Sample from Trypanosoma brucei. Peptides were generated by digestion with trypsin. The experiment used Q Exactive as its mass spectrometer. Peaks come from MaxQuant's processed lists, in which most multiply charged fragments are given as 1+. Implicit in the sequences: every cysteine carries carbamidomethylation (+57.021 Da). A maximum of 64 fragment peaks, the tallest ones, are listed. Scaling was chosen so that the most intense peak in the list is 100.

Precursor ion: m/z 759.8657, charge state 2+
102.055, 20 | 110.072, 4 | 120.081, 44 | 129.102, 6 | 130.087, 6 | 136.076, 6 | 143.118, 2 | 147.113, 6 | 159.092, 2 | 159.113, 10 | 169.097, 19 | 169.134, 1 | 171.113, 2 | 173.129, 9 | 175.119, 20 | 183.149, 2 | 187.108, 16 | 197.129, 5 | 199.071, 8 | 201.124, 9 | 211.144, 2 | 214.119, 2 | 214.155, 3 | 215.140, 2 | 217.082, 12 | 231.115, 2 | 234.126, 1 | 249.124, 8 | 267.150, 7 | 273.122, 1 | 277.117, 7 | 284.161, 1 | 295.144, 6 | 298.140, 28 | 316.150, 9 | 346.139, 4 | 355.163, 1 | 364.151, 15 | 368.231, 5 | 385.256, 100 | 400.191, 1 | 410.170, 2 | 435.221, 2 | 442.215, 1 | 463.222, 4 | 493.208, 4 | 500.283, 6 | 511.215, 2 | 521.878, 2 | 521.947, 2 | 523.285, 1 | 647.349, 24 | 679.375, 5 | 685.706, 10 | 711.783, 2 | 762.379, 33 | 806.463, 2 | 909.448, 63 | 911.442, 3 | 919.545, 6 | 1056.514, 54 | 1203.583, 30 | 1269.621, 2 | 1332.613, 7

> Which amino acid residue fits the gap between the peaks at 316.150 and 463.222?
Between the peaks lies a gap of 147.072, matching phenylalanine (F), for which the residue mass is 147.068.

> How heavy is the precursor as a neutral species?
Result 1517.717 Da; calc: (m/z − 1.00728) × 2.

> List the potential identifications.
#1 VSEFFFDFDPLR | 99%

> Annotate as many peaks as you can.
y3 385.256; y7 909.448; y8 1056.514; immonium F 120.081; y6 762.379; y9 1203.583; b3-H2O 298.140; y5 647.349; immonium E 102.055; y1 175.119; b2-H2O 169.097; b2 187.108; internal SEF 364.151; internal SE 217.082; a2 159.113; b3 316.150; internal EF-CO 249.124; internal SE-H2O 199.071; internal EF 277.117; internal FF-CO 267.150; internal FF 295.144; y4 500.283; y3-NH3 368.231; internal SEF-H2O 346.139; b4 463.222; a4 435.221; internal PL 211.144; internal FFD 410.170; internal PL-CO 183.149; internal FFF 442.215

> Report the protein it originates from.
EF-hand domain-containing protein (Tb11.02.4320, Q385C3), residues 499 to 510.

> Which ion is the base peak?
m/z 385.256 is labelled y3, which refers to the last 3 residues (PLR), charge 1+.

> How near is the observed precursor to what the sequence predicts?
The calculated m/z equals 759.8668; accordingly, the error equals -1.5 ppm.

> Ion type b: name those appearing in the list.
b2, b3 and b4.